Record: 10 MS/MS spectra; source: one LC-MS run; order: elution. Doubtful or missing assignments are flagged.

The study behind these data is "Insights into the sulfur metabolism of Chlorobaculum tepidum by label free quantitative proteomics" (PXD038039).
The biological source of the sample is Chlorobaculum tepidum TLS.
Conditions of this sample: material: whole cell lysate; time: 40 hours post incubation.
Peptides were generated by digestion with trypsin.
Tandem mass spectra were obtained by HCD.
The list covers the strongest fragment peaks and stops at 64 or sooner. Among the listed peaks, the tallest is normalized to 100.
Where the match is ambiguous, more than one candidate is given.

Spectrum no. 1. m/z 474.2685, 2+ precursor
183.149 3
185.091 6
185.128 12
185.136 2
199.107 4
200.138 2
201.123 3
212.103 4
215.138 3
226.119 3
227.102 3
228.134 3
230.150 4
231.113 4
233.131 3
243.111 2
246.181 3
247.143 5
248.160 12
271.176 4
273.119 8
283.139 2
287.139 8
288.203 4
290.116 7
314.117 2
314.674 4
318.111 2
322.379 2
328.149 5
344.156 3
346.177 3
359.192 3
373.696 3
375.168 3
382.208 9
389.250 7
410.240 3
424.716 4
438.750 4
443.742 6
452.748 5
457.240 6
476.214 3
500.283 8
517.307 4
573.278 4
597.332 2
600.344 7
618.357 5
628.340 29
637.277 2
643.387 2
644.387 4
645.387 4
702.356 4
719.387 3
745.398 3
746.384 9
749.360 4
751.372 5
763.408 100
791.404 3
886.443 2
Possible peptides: {"AIYT(-h2o)QTIR": "moderate"}
Ions assigned:
- 763.408: y6
- 185.128: b2
- 382.208: y6++
- 746.384: y6-NH3
- 500.283: y4-NH3
- 389.250: y3
- 600.344: y5
- 288.203: y2
- 271.176: y2-NH3
- 517.307: y4
- 212.103: T(-h2o)Q internal
- 438.750: y7++
- 373.696: y6-NH3++
- 375.168: YT(-h2o)Q internal
- 745.398: y6-H2O
- 476.214: YT(-h2o)QT internal
- 215.138: TI internal

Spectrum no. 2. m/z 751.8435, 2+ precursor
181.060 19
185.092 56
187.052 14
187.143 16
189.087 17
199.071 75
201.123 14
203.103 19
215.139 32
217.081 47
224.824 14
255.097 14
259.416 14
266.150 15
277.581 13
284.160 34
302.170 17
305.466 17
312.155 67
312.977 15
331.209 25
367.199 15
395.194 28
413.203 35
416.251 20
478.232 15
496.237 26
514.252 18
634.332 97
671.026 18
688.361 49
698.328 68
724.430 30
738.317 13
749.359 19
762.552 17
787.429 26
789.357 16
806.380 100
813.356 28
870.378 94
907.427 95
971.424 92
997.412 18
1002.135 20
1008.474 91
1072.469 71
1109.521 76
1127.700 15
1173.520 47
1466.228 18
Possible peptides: {"ESLTTTGN(deam)GYM(ox)GVR": "very strong"}
Modifications: deamidation on N8 and oxidation on M11 | Backbone bonds with an ion: 8 of 13
Ions assigned:
- 806.380: y8-CH4SO
- 634.332: y6-CH4SO
- 907.427: y9-CH4SO
- 870.378: y8
- 971.424: y9
- 1008.474: y10-CH4SO
- 1109.521: y11-CH4SO
- 199.071: b2-H2O
- 1072.469: y10
- 698.328: y6
- 312.155: b3-H2O
- 1173.520: y11
- 217.081: b2
- 413.203: b4-H2O
- 813.356: y7
- 331.209: y3
- 749.359: y7-CH4SO
- 514.252: b5-H2O
- 302.170: a3
- 189.087: a2

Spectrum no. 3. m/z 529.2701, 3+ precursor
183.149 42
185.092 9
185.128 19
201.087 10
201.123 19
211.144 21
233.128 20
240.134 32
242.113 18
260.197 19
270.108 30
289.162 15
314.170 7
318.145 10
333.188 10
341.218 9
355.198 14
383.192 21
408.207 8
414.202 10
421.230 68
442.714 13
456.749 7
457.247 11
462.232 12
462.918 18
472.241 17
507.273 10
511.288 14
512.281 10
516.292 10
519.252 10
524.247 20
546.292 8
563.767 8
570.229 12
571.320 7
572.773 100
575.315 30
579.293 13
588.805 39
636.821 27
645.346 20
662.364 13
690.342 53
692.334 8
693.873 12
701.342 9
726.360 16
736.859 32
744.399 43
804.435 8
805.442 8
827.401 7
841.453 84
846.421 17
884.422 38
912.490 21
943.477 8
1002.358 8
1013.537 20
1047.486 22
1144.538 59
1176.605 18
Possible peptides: {"IAEKPYGHDLESAR": "very strong"}
Modifications: none | Backbone bonds with an ion: 11 of 13
Ions assigned:
- 572.773: y10++
- 1144.538: y10
- 690.342: y6
- 884.422: y8
- 736.859: y13++
- 575.315: y5
- 636.821: y11++
- 1047.486: y9
- 524.247: y9++
- 185.128: b2
- 355.198: EKP internal
- 442.714: y8++
- 570.229: PYGHD internal
- 462.232: y4
- 414.202: y7++
- 318.145: PYG internal
- 333.188: y3
- 701.342: y12++
- 563.767: y10-H2O++
- 692.334: y12-H2O++
- 827.401: y7
- 314.170: b3

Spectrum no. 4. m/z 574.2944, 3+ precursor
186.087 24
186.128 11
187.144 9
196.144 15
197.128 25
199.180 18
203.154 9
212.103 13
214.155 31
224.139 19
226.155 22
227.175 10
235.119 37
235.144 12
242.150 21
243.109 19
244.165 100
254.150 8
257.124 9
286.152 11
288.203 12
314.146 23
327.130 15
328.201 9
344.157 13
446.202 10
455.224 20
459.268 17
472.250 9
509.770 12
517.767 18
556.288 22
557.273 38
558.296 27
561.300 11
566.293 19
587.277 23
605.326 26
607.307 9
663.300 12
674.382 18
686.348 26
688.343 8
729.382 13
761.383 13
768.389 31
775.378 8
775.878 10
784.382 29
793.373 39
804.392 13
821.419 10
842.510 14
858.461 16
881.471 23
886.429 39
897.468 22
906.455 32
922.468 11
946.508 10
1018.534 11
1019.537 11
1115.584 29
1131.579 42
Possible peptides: {"LGANAYP(ox)HLYGGSSGLK": "moderate", "LGANAYPH(ox)LYGGSSGLK": "very weak"}
Localization is not certain.
Ions assigned (best match):
- 1131.579: y11
- 768.389: y8
- 214.155: a3
- 605.326: y7
- 881.471: y9
- 314.146: GANA internal
- 242.150: b3
- 224.139: b3-H2O
- 243.109: GAN internal
- 566.293: y11++
- 804.392: y16++
- 509.770: y10++
- 1019.537: y10 iso1
- 1018.534: y10
- 775.878: y15++
- 257.124: ANA internal

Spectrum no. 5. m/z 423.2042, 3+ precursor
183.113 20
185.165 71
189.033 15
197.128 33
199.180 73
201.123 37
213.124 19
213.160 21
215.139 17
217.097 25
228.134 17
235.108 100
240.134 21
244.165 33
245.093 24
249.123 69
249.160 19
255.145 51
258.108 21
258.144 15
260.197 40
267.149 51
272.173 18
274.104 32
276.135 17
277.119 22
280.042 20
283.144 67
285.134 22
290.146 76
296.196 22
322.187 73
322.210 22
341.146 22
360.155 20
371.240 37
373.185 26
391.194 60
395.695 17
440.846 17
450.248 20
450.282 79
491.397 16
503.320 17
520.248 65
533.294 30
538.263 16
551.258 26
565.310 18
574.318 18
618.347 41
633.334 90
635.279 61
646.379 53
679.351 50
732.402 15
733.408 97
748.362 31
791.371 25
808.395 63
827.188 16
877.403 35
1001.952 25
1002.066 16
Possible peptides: {"DFKELD(-h2o)FTDR": "strong"}
Modifications: dehydration on D6 | Backbone bonds with an ion: 6 of 9
Ions assigned:
- 235.108: a2
- 633.334: b5
- 290.146: y2
- 520.248: b4
- 635.279: y5
- 391.194: b3
- 877.403: b7
- 748.362: y6
- 373.185: b3-H2O
- 245.093: b2-H2O
- 538.263: y4

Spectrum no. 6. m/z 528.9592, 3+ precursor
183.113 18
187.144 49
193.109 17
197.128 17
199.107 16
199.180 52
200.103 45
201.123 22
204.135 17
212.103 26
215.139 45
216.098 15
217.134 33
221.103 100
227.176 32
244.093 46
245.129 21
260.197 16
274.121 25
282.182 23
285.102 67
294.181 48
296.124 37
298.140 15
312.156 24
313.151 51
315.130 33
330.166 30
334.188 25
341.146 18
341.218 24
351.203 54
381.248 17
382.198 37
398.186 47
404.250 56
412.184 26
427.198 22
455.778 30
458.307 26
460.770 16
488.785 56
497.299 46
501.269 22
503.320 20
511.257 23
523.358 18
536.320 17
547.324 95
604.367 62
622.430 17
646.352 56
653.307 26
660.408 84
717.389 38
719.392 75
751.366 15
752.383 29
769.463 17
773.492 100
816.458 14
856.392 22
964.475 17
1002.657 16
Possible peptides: {"LLNPAENLDTVGSIK at M+1": "very strong"}
Modifications: none | Backbone bonds with an ion: 7 of 14
Ions assigned:
- 719.392: y7
- 604.367: y6
- 404.250: y4
- 199.180: a2
- 227.176: b2
- 341.218: b3
- 503.320: y5
- 260.197: y2

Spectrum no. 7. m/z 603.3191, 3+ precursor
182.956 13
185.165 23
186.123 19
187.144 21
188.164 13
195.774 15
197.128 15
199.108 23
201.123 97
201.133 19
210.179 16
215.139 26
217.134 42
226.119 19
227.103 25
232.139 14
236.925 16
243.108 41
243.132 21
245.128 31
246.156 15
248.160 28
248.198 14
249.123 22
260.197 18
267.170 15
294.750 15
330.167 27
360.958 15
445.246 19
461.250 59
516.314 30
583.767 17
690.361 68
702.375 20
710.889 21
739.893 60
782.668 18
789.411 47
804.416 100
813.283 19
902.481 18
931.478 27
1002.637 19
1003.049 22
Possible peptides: {"SLEVTKPELSADILDR and a sodium ion in place of a proton (+21.982 Da), position not fixed by the fragments": "weak"}
Ions assigned:
- 804.416: y14++
- 201.123: b2
- 690.361: y12++
- 739.893: y13++
- 789.411: y7
- 516.314: y4
- 330.167: b3
- 702.375: y6
- 902.481: y8

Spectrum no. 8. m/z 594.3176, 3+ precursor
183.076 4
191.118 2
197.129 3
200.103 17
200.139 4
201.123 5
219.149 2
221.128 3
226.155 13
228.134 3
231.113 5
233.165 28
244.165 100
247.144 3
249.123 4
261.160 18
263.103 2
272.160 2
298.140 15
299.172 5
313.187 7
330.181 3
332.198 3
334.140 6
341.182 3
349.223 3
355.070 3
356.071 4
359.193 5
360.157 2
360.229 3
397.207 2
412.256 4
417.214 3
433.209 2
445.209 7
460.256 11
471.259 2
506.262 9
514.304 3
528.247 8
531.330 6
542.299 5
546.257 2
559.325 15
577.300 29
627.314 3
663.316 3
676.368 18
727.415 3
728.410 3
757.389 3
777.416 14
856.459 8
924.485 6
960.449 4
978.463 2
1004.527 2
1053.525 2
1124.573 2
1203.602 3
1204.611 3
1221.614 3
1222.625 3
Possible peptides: {"FLAQVPAEFTVAFDPK at M+1": "very strong"}
Modifications: none | Backbone bonds with an ion: 13 of 15
Ions assigned:
- 244.165: y2
- 577.300: y5
- 233.165: a2
- 261.160: b2
- 676.368: y6
- 200.103: AQ internal
- 298.140: PAE internal
- 559.325: b5
- 777.416: y7
- 226.155: y2-H2O
- 460.256: b4
- 506.262: y4
- 856.459: b8
- 445.209: PAEF internal
- 313.187: LAQ internal
- 334.140: AFD internal
- 924.485: y8
- 531.330: a5
- 201.123: TV internal
- 299.172: AQV internal
- 542.299: b5-NH3
- 231.113: FT-H2O internal
- 359.193: y3
- 200.139: QV-CO internal
- 249.123: FT internal
- 412.256: LAQV internal
- 727.415: b7
- 332.198: b3
- 1204.611: y11-H2O iso1
- 221.128: FT-CO internal
- 1203.602: y11-H2O
- 1222.625: y11 iso1
- 1221.614: y11
- 341.182: y3-H2O
- 197.129: VP internal
- 228.134: QV internal
- 546.257: PAEFT internal
- 360.157: FDP internal
- 1124.573: y10
- 263.103: FD internal
- 272.160: TVA internal
- 433.209: VAFD internal
- 397.207: VPAE internal
- 1053.525: y9

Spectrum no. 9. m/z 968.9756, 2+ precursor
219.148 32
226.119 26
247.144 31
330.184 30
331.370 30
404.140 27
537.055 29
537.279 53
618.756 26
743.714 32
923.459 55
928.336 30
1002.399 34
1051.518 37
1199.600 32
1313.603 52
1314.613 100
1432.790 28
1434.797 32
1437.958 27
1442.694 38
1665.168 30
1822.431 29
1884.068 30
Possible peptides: {"VFTFKDFQ(deam)SALDFTNR": "strong"}
Modifications: deamidation on Q8 | Backbone bonds with an ion: 5 of 15
Ions assigned:
- 1314.613: y11
- 923.459: y8
- 537.279: y4
- 1442.694: y12
- 219.148: a2
- 247.144: b2
- 330.184: b3-H2O

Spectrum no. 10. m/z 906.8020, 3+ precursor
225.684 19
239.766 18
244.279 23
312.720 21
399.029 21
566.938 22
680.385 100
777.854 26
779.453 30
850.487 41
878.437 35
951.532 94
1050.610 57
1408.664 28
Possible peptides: {"VVENLHDAVETAEM(ox)IVTAVPSHALR at M+1": "strong"}
Modifications: oxidation on M14 | Backbone bonds with an ion: 7 of 24
Ions assigned:
- 680.385: y6
- 951.532: y9
- 1050.610: y10
- 850.487: y8
- 878.437: b8
- 779.453: y7
- 777.854: b14++